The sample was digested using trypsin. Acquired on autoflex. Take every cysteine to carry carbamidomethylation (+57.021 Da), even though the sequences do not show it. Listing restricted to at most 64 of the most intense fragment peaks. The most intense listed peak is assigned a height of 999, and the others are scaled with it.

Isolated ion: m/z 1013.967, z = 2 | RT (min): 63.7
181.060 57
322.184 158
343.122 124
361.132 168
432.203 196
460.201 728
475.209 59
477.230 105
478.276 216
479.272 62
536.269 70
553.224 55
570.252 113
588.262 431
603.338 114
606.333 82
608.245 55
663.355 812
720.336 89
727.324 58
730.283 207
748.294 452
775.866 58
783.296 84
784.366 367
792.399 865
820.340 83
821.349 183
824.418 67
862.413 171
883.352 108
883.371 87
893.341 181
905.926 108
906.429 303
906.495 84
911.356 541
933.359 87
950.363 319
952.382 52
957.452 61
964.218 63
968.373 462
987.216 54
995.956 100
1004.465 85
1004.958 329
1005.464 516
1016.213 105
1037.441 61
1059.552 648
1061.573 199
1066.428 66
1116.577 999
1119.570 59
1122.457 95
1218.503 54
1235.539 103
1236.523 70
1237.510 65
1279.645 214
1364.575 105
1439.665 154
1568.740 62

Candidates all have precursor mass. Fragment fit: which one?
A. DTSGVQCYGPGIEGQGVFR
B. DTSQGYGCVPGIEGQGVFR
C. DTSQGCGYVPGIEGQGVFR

The peptide is DTSGVQCYGPGIEGQGVFR (A). The matched b and y ions number 22 for A, 12 for B and 12 for C.

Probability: 0.99
Peak identities: [(322.184, "y2"), (343.122, "b4-H2O"), (361.132, "b4"), (460.201, "b5"), (478.276, "y4"), (570.252, "b6-H2O"), (588.262, "b6"), (606.333, "y5"), (663.355, "y6"), (720.336, "y13 2+"), (730.283, "b7-H2O"), (748.294, "b7"), (775.866, "y14-NH3 2+"), (784.366, "y14 2+"), (792.399, "y7"), (862.413, "y16 2+"), (883.352, "a8"), (893.341, "b8-H2O"), (905.926, "y17 2+"), (911.356, "b8"), (950.363, "b9-H2O"), (968.373, "b9"), (1004.958, "precursor-H2O 2+"), (1005.464, "precursor-NH3 2+"), (1059.552, "y10"), (1116.577, "y11"), (1122.457, "b11"), (1218.503, "b12-NH3"), (1235.539, "b12"), (1279.645, "y12"), (1364.575, "b13"), (1439.665, "y13")]